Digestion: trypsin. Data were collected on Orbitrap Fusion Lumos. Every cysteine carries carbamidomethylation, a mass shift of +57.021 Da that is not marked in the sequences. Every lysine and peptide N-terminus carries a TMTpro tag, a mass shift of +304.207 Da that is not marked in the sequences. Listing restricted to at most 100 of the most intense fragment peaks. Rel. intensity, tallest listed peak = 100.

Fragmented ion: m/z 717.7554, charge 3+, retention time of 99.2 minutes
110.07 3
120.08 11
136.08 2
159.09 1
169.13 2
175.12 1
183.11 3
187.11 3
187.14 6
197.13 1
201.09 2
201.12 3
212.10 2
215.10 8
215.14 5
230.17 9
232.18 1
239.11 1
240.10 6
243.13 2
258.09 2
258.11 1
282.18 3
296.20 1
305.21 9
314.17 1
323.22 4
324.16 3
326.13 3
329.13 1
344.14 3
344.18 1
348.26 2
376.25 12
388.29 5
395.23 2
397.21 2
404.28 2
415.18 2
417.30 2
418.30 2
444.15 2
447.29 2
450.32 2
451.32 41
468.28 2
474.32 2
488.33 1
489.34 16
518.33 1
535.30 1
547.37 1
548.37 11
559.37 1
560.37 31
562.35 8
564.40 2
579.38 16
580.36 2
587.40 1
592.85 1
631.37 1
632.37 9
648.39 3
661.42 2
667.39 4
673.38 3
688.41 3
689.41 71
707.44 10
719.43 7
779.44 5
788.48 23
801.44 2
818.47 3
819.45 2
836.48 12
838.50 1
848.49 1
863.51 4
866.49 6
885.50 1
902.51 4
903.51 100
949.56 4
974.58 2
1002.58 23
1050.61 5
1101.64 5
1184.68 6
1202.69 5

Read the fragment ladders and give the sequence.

Charge 3+ and m/z 717.7554 put the neutral mass of the precursor at 2150.244 Da.

y series | from C-terminus | start H2O + H+ (19.018):
y1 451.32: +432.30 = K(+304.21)
y2 579.38: +128.06 = Q
y3 707.44: +128.06 = Q
y4 836.48: +129.04 = E
y5 949.56: +113.08 = L/I
y6 1050.61: +101.05 = T
MH+ - last y ion: 1100.64 = a gap (residues unknown)

Starting from a proton (1.007), the b series reads from the N-terminus:
b1 376.25: +375.24 = A with the terminal +304.21
b2 489.34: +113.09 = L/I
b3 560.37: +71.03 = A
b4 689.41: +129.04 = E
b5 788.48: +99.07 = V
b6 903.51: +115.03 = D
b7 1002.58: +99.07 = V
b8 1101.64: +99.06 = V
b9 1202.69: +101.05 = T

The match is the peptide ALAEVDVVTLEQQK. Its calculated mass is 2150.244 Da. The steps do not tell L from I, so the letters chosen there are not shown by the ladders.

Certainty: near certain, 99%
Assignments: b6 903.51 | b4 689.41 | y1 451.32 | b3 560.37 | b7 1002.58 | b5 788.48 | y2 579.38 | b2 489.34 | y4 836.48 | b1 376.25 | y3 707.44 | intact tag 305.21 | y2-NH3 562.35 | int VD 215.10 | int TL-CO 187.14 | b9-H2O 1184.68 | int EQ-H2O 240.10 | y6 1050.61 | b8 1101.64 | int TL 215.14 | b9 1202.69 | y5 949.56 | int VT-H2O 183.11 | y4-H2O 818.47 | int VD-CO 187.11 | int VT 201.12 | int EVD-H2O 326.13 | int EVD 344.14 | y9-H2O++ 673.38 | a4 661.42 | int AE 201.09 | y4-NH3 819.45 | int LE 243.13 | a7 974.58 | int AEVD 415.18 | a1 348.26 | int EQ 258.11 | int TL-H2O 197.13 | b6-H2O 885.50 | int LAE 314.17 | int TLE 344.18